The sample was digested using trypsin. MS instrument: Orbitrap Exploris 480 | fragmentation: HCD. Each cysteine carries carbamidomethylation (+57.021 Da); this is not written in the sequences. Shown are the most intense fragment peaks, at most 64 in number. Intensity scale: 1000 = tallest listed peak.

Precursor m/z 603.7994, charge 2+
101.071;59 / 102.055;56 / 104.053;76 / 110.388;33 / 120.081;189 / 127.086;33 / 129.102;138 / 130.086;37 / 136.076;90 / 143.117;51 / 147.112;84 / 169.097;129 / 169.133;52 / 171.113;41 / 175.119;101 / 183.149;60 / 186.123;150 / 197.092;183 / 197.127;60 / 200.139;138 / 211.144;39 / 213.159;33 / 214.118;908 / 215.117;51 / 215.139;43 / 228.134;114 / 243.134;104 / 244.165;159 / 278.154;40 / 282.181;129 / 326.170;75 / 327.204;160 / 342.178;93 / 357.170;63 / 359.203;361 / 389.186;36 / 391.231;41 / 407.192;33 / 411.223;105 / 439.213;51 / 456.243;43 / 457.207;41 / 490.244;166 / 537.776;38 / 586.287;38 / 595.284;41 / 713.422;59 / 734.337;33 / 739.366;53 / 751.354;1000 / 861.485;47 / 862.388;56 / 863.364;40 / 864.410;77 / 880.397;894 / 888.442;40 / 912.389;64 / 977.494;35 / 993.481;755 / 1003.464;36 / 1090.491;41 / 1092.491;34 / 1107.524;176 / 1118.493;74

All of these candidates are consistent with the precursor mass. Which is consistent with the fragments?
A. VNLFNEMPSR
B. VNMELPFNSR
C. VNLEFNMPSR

C.

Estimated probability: 99%
Peaks accounted for:
102.055,E immonium
104.053,M immonium
120.081,F immonium
175.119,y1
186.123,a2
197.092,b2-17
200.139,int. NL-28
214.118,b2
215.139,int. LE-28
228.134,int. NL
243.134,int. LE
327.204,b3
342.178,y3-17
359.203,y3
439.213,b4-17
456.243,b4
490.244,y4
586.287,b5-17
595.284,p-17^2
751.354,y6
862.388,y7-18
863.364,y7-17
880.397,y7
993.481,y8
1090.491,y9-17
1107.524,y9